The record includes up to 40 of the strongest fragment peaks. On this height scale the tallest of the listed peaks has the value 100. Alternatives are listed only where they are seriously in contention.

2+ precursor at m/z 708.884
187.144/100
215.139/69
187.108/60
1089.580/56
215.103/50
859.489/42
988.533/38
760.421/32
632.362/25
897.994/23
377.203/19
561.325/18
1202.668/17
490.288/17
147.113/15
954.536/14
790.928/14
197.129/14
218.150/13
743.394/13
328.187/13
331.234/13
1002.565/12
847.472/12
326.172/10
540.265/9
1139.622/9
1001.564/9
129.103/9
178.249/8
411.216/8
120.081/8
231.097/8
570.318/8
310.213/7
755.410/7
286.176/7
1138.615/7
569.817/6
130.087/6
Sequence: DVLTEVQAALTEK (prob. 0.99)
Mods: none; Elemental formula: C61H105N15O23; Calculated monoisotopic mass: 1415.7508 Da; Cleavages seen: 10 of 12; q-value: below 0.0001; Neutral mass: 1415.753 Da; Stretches of unproven order: D1-V2, T11-E12
Interpreted peaks:
147.113 y1
377.203 y3
490.288 y4
561.325 y5
632.362 y6
760.421 y7
859.489 y8
988.533 y9
1089.580 y10
1202.668 y11
215.103 b2
328.187 b3
129.103 y1-18
130.087 y1-17
743.394 y7-17
540.265 b5-18
187.108 a2
187.144 internal LT-28
197.129 internal LT-18
215.139 internal LT
231.097 internal TE
286.176 internal ALT

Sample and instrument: The sample originates from Moorella thermoacetica ATCC 39073. Sample conditions: strain: ATCC 39073. Protein digestion was performed with trypsin. Fragment spectra were generated by HCD and measured on Orbitrap Fusion Lumos.